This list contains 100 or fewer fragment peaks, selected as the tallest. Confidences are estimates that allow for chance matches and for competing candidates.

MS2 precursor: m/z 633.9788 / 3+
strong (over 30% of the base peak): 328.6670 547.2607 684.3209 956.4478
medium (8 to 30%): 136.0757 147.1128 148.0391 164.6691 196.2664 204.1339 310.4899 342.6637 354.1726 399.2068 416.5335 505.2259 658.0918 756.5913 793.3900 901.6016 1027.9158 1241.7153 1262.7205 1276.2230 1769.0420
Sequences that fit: {"QRFDHIFYTGNSMVGK": 0.90}
Molecular formula: C85H126N24O24S
Monoisotopic mass: 1898.9098 Da
Explained intensity: 51%
Cleavages seen: 7 of 15
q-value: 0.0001
Taxon: Sparus aurata
Neutral mass: 1898.915 Da
Labelled peaks: y(1) 147.11 | y(2) 204.13 | y(8) 793.39 | y(9) 956.45 | b(4) 547.26 | b(5) 684.32 | b(5)++ 342.66 | b(6)++ 399.21 | Y immonium 136.08

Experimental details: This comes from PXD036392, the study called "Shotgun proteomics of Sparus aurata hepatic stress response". Sample: Sparus aurata. Recorded for this sample: material: liver; trial: overcrowding; time: 54 days. The sample was digested using trypsin. Instrument | Q Exactive.